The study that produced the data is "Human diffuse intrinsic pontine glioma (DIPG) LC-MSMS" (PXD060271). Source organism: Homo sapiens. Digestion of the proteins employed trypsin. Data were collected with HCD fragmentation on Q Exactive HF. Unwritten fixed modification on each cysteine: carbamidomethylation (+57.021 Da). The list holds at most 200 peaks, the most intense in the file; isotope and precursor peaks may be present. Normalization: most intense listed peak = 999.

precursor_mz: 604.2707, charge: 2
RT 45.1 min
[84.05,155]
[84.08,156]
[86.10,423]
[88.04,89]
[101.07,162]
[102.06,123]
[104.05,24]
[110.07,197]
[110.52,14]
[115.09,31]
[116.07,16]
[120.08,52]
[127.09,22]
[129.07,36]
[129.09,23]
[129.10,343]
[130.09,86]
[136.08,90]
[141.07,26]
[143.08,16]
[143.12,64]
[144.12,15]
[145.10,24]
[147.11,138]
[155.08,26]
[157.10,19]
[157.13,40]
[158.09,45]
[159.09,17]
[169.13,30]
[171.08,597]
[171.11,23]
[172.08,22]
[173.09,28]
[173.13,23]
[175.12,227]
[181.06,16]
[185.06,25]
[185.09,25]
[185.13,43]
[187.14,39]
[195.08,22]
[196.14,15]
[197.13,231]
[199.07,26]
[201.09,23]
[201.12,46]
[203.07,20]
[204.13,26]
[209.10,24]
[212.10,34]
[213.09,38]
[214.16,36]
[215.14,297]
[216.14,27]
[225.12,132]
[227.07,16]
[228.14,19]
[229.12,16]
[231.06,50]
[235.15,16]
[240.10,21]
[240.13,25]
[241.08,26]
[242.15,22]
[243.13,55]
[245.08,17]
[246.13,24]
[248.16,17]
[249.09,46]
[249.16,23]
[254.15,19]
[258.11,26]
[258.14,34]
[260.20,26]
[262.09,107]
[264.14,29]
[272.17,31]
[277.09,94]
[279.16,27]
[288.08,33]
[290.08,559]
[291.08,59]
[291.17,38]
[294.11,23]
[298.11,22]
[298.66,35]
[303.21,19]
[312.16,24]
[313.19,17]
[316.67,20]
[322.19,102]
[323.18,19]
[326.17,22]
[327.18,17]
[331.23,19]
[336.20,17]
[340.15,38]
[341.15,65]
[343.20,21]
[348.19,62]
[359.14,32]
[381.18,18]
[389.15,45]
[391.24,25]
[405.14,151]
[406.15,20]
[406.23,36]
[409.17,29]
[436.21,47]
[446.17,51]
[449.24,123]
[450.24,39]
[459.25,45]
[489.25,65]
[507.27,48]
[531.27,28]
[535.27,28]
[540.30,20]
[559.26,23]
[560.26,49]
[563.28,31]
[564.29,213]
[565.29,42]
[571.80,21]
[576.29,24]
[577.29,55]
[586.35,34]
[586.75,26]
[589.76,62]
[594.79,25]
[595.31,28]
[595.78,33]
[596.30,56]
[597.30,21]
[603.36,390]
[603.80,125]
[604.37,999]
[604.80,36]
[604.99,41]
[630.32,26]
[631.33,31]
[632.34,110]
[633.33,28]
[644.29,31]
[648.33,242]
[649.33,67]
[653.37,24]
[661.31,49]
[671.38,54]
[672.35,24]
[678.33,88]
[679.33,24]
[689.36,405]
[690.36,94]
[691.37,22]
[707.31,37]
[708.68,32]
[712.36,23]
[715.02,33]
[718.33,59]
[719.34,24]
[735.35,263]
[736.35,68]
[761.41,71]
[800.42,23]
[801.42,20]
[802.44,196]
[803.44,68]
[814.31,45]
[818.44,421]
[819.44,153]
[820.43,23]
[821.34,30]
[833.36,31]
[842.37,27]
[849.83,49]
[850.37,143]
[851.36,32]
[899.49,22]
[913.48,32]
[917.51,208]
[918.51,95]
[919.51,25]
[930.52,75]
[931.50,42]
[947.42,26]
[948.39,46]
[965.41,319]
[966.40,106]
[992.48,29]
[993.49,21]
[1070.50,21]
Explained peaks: 175.12 y1 | 322.19 y2 | 507.27 y4 | 564.29 y5 | 678.33 y6 | 735.35 y7 | 965.41 y9 | 243.13 b2 | 158.09 y1-NH3 | 661.31 y6-NH3 | 718.33 y7-NH3 | 948.39 y9-NH3 | 225.12 b2-H2O | 340.15 b3-H2O | 102.06 a1 | 215.14 a2 | 288.08 internal DDG | 84.05 Imm-E-H2O | 86.10 Imm-L/I | 88.04 Imm-D | 101.07 Imm-Q | 120.08 Imm-F | 216.14 a2 13C | 565.29 y5 13C | 679.33 y6 13C | 736.35 y7 13C | 966.40 y9 13C
Top hit: ELDDGNGGQFR (secure, 99%)
Modifications: none
Chemical formula: C49H74N16O20
Theoretical neutral mass: 1206.5265 Da
Share of listed intensity explained: 23%
Bonds covered: 7 of 10
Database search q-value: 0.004
Organism: Homo sapiens
Neutral mass: 1206.527 Da
Stretches of unproven order: E1-L2, G8-Q9